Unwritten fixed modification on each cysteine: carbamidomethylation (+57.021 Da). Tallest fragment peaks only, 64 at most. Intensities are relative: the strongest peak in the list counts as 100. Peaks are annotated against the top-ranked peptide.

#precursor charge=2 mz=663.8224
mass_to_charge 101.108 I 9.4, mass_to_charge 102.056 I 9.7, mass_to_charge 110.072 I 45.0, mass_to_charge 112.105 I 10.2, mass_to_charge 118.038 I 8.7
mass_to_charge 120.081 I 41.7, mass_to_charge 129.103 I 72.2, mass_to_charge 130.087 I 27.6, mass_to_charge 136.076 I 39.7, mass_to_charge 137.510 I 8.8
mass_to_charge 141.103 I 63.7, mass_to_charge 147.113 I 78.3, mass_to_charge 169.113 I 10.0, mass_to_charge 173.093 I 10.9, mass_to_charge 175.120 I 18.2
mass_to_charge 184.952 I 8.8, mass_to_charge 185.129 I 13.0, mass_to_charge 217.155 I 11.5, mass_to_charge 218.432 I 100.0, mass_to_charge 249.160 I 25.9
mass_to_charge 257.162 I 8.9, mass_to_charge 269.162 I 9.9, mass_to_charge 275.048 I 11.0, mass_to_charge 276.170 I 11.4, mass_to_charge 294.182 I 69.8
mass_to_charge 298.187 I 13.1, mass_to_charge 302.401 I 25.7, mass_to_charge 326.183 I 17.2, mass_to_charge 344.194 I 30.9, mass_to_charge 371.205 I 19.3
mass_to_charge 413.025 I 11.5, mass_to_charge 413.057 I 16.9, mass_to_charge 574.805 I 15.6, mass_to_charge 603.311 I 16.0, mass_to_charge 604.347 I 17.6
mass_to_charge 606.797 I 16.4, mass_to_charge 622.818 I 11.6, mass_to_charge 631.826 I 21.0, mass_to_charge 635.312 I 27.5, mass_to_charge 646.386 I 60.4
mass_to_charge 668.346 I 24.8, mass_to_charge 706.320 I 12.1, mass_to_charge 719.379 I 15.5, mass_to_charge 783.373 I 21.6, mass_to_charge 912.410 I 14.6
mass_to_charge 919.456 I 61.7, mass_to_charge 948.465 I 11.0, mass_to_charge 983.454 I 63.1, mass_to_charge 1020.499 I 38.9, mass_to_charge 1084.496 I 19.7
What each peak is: 147.11 -> y1, 129.10 -> y1-H2O, 294.18 -> y2, 983.45 -> y8, 919.46 -> y8-CH4SO, 120.08 -> imm(F), 1020.50 -> y9-CH4SO, 344.19 -> b2, 130.09 -> y1-NH3, 668.35 -> y5, 783.37 -> y6, 631.83 -> parent-CH4SO 2+, 1084.50 -> y9, 604.35 -> y5-CH4SO, 326.18 -> b2-H2O, 719.38 -> y6-CH4SO, 912.41 -> y7, 276.17 -> y2-H2O, 102.06 -> imm(E), 101.11 -> imm(K)
What it could be: {"K[GG]TAEDM[Oxidation]NLFK": 0.99}
PTMs: a diglycine remnant of ubiquitin on K1 and oxidation on M6; Formula: C56H91N15O20S; Monoisotopic mass: 1325.6286 Da; Precursor mass error: +1.3 ppm; Bond coverage: 7 of 9; Measured neutral mass: 1325.630 Da

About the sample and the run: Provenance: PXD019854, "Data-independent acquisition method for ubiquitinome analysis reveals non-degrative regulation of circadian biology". The sample was sourced from Homo sapiens. Sample conditions: strain: U2OS; material: cells; treatment: MG132 (proteasome inhibitor); dose: 10 µM; time: 4 h; medium: DMEM with 10% fetal bovine serum; extract: diGly (K-ε-GG) antibody enrichment; fraction: pool P1. Cleaved with trypsin. Instrument: Q Exactive; fragmentation: HCD.